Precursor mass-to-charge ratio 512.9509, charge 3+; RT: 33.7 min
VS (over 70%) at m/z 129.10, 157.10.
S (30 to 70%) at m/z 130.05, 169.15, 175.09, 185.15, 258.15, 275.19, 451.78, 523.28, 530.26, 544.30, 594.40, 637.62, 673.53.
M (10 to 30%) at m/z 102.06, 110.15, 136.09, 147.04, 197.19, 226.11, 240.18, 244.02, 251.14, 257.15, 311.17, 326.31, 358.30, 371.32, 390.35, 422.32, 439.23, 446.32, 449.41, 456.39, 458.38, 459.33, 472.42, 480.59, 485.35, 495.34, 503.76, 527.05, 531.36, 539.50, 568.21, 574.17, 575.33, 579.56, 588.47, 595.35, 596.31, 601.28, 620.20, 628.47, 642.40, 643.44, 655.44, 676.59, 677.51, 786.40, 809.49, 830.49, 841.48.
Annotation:
147.04	y1
275.19	y2
390.35	y3
544.30	y5
786.40	y7
628.47	y11(2+)
451.78	y12(3+)
185.15	b2
495.34	b5
129.10	y1-H2O
257.15	y2-H2O
258.15	y2-NH3
157.10	a2
Likeliest peptide: AIPVNKQLEGPDQK (prob. 99%)
Modifications: none; Formula: C67H113N19O22; Explained intensity: 32%; Bond coverage: 8 of 13; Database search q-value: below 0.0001; Source protein: Calpastatin (Cast, P51125); Precursor neutral mass: 1535.831 Da; Order not fixed by the main ion series: A1-I2, V4-N5, K6-Q7, L8-E9, G10-P11

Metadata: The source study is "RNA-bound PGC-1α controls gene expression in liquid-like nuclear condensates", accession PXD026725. Sample origin: Mus musculus. The proteins had been digested by trypsin. Fragment masses are of low resolution, good to about 0.5 m/z.